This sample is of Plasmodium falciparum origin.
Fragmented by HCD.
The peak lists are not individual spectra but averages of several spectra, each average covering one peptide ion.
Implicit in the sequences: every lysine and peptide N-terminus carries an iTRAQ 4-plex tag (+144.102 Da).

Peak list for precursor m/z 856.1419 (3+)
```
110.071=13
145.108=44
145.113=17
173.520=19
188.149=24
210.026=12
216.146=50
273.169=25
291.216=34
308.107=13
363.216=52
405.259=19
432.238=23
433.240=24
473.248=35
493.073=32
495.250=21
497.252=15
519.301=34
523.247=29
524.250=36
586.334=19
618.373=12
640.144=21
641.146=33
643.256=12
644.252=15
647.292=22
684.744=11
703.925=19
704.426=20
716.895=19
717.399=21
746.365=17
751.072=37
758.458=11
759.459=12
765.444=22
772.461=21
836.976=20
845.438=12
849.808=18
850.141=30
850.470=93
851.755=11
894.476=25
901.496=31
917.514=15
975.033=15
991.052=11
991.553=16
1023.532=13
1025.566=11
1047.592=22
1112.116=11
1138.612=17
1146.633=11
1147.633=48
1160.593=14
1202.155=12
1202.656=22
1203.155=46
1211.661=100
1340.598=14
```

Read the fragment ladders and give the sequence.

The precursor's neutral mass is 2565.404 Da, given m/z 856.1419 and charge 3+.

y ions read from the C-terminal end; the starting point is water plus a proton (19.018):
y1 291.216: +272.198 = K(+144.10)
y2 405.259: +114.043 = N
y3 519.301: +114.042 = N
y4 618.373: +99.072 = V
y5 765.444: +147.071 = F
y6 894.476: +129.032 = E
y7 1023.532: +129.056 = E
y8 1160.593: +137.061 = H
What is left from the last y ion to MH+: 1405.82 = an unread stretch

b series, reading in from the N-terminus, initial value a proton (1.007):
b1 273.169: +272.162 = Q with the terminal +144.10
b3 473.248: +200.079 = possibly A + E, or C + P (order not shown)
b4 586.334: +113.086 = L/I

The complement of y 1160.593 lies 820.49 from b 586.334: an unread stretch

So far the sequence reads Q<200.079>L<820.49>HEEFVNNK, with masses in place of the unread parts. Each L may be isoleucine.

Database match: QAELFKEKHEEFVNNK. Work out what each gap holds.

200.079 Da is AE, whose residues add up to 200.080.
820.49 Da is FK[iTRAQ4plex]EK[iTRAQ4plex], whose residues add up to 820.505.
Its calculated mass is 2565.404 Da, and the precursor gives 2565.404.

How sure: 99%
Peaks accounted for: 110.07 = imm. H, 145.11 = whole tag, 273.17 = b1, 291.22 = y1, 405.26 = y2, 473.25 = b3, 519.30 = y3, 586.33 = b4, 618.37 = y4, 703.93 = b8++, 704.43 = b8++ 13C, 716.90 = y9++, 717.40 = y9++ 13C, 765.44 = y5, 772.46 = b9++, 836.98 = b10++, 850.14 = precursor-H2O+++, 850.47 = precursor-NH3+++, 894.48 = y6, 901.50 = b11++, 917.51 = y11++, 975.03 = b12++, 991.05 = y12++, 991.55 = y12++ 13C, 1023.53 = y7, 1047.59 = y13++, 1112.12 = y14++, 1138.61 = b15++, 1147.63 = y15++, 1160.59 = y8